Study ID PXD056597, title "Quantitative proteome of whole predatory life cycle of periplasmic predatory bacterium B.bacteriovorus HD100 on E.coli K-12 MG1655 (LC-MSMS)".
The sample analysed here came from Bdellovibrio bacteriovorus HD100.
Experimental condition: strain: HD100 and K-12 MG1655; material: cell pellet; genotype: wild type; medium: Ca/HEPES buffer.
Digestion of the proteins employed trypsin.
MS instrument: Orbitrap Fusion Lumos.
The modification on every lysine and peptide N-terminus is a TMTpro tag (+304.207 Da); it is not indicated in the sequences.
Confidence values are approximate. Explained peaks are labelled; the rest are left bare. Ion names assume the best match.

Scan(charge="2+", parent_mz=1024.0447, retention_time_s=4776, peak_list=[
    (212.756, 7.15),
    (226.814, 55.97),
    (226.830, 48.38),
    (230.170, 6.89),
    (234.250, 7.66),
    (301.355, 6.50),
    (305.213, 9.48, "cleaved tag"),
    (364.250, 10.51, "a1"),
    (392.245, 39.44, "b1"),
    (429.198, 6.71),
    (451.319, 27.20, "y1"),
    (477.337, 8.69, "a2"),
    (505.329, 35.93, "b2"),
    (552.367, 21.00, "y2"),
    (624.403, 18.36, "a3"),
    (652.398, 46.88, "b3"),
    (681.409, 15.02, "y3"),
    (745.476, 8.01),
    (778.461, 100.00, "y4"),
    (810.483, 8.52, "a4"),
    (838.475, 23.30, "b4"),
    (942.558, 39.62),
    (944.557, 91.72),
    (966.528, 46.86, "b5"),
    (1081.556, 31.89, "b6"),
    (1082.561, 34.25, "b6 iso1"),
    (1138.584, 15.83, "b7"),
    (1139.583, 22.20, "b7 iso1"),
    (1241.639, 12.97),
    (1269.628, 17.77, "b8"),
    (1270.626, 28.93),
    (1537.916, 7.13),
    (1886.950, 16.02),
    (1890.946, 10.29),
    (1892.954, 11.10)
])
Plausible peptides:
1. SLFWQDGMPETK (confidence 99%)
Chemical formula: C81[13C]14H145N17[15N]4O26S
Calculated monoisotopic mass: 2046.0741 Da
Mass error: +0.3 ppm
Cleavages seen: 11 of 11
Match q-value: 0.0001
Taxon: Bdellovibrio bacteriovorus
Order not shown by the fragments: none